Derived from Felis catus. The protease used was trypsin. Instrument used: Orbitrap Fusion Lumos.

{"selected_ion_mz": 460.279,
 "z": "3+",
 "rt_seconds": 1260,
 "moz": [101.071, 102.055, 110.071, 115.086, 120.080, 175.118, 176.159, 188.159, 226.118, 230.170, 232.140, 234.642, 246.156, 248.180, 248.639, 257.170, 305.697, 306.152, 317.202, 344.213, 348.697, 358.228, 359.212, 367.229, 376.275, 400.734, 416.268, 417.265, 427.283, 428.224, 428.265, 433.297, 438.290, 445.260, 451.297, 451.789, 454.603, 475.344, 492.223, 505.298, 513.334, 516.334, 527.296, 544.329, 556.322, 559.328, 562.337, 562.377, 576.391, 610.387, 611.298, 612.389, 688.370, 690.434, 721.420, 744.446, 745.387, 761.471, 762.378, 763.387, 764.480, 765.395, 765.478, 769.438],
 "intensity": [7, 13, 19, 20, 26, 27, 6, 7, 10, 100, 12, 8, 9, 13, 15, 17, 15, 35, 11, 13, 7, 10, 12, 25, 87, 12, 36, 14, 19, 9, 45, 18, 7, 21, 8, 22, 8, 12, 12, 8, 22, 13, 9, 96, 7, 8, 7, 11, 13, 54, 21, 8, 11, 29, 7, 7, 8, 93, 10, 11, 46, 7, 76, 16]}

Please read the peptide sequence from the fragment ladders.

The precursor is at m/z 460.279, its charge is 3+, and its neutral mass is 1377.815 Da.

Stepping through the y ions from the C-terminus, beginning from water plus a proton (19.018):
y1 376.275: +357.257 = K(+229.16)
y2 513.334: +137.059 = H
y3 610.387: +97.053 = P
Spacing between the final y ion and MH+: 768.44 = an unresolved gap

Series: b; read from: N-terminus; start: a proton (1.007):
b1 317.202: +316.195 = S with the terminal +229.16
b2 416.268: +99.066 = V
b3 544.329: +128.061 = Q
b5 769.438: +225.109 = tentatively P + Q, order unknown
From: last b ion; to: whole peptide (MH+ - H2O); difference: 591.37 = an unresolved gap

These singly charged ions give only part of the sequence: [TMT6plex]-SVQ{225.109}PHK[TMT6plex].

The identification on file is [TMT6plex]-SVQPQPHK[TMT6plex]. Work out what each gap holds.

225.109 Da is PQ, whose residues add up to 225.111.
Whole peptide: calculated 1377.813 Da, measured 1377.815.

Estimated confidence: 0.95
Peak identities:
101.071 imm. Q
110.071 imm. H
230.170 cleaved tag
257.170 y2 2+
305.697 y3 2+
317.202 b1
376.275 y1
416.268 b2
454.603 p-NH3 3+
513.334 y2
516.334 a3
544.329 b3
610.387 y3
721.420 y4-NH3
769.438 b5